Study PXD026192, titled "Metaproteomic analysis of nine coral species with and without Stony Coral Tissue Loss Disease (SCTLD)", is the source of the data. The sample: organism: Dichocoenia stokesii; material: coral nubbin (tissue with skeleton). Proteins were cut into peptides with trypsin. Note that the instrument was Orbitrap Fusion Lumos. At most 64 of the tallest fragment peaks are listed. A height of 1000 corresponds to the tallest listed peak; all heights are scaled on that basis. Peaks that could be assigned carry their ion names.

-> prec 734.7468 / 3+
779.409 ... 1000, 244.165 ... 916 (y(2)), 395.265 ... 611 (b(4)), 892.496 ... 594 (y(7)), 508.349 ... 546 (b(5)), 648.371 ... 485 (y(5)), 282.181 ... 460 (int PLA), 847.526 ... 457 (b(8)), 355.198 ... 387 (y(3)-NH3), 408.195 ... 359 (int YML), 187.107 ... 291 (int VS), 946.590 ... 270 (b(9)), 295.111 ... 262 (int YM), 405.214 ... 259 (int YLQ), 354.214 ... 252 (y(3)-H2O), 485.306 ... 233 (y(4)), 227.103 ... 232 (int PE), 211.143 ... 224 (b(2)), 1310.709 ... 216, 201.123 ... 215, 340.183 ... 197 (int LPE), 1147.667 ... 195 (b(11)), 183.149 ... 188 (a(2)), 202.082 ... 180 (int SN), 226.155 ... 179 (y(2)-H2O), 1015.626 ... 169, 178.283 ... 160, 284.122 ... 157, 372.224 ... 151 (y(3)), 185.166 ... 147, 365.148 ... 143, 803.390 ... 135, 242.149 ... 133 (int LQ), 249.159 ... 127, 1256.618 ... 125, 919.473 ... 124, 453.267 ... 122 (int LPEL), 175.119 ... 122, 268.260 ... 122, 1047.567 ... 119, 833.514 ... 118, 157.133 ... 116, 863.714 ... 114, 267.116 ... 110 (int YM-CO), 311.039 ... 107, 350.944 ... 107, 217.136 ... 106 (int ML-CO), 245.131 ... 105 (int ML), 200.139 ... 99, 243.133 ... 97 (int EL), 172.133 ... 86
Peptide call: LPLALPELVSNYMLYLQPK
Match probability: 0.95
PTMs: none
Calculated monoisotopic mass: 2201.2170 Da
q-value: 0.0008
Observed mass: 2201.219 Da
Order taken from the database: L1-P2, L3-A4, P6-L8, S10-N11, M13-L14, P18-K19